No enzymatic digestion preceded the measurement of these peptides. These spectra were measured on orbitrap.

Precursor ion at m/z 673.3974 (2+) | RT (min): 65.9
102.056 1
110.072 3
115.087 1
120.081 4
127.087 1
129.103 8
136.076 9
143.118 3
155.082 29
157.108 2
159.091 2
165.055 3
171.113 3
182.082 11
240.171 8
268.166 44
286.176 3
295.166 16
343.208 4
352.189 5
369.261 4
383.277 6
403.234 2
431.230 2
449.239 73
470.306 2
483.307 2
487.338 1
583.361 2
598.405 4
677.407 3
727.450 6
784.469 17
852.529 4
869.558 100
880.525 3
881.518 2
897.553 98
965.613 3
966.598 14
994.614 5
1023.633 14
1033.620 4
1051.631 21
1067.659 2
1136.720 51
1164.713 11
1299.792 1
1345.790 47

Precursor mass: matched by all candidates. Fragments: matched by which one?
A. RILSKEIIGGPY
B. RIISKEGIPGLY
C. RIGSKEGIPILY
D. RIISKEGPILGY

RIISKEGIPGLY, labeled B. Count of matched b and y ions: 7 for A, 13 for B, 4 for C and 10 for D.

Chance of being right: 0.99
Peak assignments: 102.056 (Imm-E), 127.087 (PG-CO internal), 136.076 (Imm-Y), 143.118 (GI-CO internal), 155.082 (PG internal), 171.113 (GI internal), 182.082 (y1+), 268.166 (GIP internal), 295.166 (y2+), 352.189 (y3+), 383.277 (b3+), 431.230 (y4-H2O+), 449.239 (y4+), 470.306 (b4+), 598.405 (b5+), 727.450 (b6+), 784.469 (b7+), 869.558 (a8+), 880.525 (b8-NH3+), 897.553 (b8+), 994.614 (b9+), 1023.633 (a10+), 1033.620 (b10-H2O+), 1051.631 (b10+), 1136.720 (a11+), 1164.713 (b11+), 1345.790 (p+)